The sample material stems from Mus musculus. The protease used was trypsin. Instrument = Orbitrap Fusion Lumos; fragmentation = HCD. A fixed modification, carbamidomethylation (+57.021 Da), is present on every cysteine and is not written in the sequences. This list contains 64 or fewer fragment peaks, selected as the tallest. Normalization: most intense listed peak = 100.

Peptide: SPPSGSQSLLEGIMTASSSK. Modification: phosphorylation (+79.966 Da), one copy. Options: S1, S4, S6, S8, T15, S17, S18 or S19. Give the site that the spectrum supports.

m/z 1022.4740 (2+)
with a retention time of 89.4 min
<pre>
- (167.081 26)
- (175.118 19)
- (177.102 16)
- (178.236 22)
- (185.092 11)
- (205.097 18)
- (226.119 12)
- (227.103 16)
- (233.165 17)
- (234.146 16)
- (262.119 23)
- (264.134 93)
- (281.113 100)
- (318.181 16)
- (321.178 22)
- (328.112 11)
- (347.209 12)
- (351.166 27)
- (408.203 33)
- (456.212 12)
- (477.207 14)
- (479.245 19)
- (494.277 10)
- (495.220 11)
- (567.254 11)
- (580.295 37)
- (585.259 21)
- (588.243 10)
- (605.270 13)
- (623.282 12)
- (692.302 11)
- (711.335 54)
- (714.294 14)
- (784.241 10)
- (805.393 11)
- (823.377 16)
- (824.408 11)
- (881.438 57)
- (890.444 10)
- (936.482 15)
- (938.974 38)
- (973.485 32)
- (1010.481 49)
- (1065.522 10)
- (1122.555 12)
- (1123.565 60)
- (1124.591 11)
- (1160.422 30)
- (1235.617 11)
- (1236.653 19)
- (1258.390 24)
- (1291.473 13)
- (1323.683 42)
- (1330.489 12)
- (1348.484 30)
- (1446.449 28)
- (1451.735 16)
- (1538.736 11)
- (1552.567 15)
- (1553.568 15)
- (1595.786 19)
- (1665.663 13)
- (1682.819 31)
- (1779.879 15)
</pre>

The ion evidence from y19 2+ at 938.974, y17 at 1682.819 and y18 at 1779.879 matches a modified S1 and not a modification on S4. The signal assigned to y19 2+ at 938.974, y16 at 1595.786 and y17 at 1682.819 is compatible with S1 and not with S6. The ion evidence from y19 2+ at 938.974, y13 at 1323.683 and y17 at 1682.819 matches a modified S1 and not a modification on S8. The modification resides on S1; written in full, S(+79.97)PPSGSQSLLEGIMTASSSK.

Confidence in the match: 99%
Ion assignments:
  264.13 b3-H3PO4
  1123.57 y11
  881.44 y9
  711.34 y7
  1010.48 y10
  1323.68 y13
  938.97 y19 2+
  580.30 y6
  408.20 y4
  973.49 parent-H3PO4 2+
  1682.82 y17
  351.17 b4-H3PO4
  167.08 b2-H3PO4
  321.18 y3
  1236.65 y12
  479.25 y5
  1595.79 y16
  234.15 y2
  1451.74 y14
  936.48 b10-H3PO4
  1779.88 y18
  623.28 b7-H3PO4
  1122.56 b12-H3PO4
  495.22 b6-H3PO4
  185.09 internal PS
  824.41 y8
  1538.74 b16-H3PO4
  1235.62 b13-H3PO4
  890.44 y18 2+
  1065.52 b11-H3PO4